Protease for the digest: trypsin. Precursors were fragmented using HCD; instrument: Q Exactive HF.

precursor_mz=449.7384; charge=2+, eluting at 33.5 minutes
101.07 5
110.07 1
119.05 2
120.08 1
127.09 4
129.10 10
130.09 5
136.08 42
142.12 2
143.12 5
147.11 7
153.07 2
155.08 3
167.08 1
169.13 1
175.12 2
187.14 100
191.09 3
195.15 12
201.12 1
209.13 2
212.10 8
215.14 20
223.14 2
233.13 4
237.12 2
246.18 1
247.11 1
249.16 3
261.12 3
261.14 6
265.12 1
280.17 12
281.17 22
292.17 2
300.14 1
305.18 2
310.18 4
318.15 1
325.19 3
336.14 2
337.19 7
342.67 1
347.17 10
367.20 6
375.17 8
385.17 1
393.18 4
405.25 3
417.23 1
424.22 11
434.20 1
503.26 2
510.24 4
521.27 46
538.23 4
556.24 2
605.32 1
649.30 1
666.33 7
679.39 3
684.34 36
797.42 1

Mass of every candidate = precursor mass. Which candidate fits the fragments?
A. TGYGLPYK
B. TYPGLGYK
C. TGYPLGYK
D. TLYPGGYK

Option D.

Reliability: 0.99
Marked peaks:
a2 187.14
y5 521.27
imm. Y 136.08
y6 684.34
b2 215.14
y4 424.22
y1-18 129.10
int. YPGG 375.17
int. PGG 212.10
y1 147.11
y5^2 261.14
y3 367.20
y1-17 130.09
y2 310.18
int. PG-28 127.09
int. YP-28 233.13
int. YP 261.12
int. PG 155.08
y2-18 292.17
int. YPG 318.15
y6^2 342.67
y7 797.42